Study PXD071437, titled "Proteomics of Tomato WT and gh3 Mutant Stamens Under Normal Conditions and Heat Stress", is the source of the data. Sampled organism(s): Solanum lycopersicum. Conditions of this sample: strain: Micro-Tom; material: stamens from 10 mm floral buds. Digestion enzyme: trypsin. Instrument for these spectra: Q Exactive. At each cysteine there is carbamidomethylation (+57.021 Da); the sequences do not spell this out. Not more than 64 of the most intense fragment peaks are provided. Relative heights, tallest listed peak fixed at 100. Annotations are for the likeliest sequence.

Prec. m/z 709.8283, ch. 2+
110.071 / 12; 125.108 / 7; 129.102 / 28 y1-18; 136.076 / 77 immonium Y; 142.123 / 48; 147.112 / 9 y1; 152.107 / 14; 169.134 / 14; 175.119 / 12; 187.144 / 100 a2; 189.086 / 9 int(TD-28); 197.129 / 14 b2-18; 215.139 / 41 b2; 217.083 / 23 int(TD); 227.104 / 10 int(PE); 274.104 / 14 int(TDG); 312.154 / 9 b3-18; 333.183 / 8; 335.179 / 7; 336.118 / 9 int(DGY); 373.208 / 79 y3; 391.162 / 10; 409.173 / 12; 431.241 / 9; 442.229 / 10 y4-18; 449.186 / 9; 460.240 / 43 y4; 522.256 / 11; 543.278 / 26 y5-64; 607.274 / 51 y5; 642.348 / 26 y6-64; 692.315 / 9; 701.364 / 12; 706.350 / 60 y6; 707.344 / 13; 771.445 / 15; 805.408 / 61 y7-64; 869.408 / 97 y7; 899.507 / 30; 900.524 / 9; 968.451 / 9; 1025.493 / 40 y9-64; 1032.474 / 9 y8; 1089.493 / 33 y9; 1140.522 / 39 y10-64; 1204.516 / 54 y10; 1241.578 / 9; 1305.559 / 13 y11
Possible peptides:
* LTDGYYVM(ox)SPEK - 99%
Matched intensity: 78% | Bond coverage: 10 of 11 | Protein match: Glutamate decarboxylase (LeGAD2, B1Q3F1) | Species: Solanum lycopersicum | Neutral mass: 1417.642 Da | Residues whose order the peaks leave open: P10-E11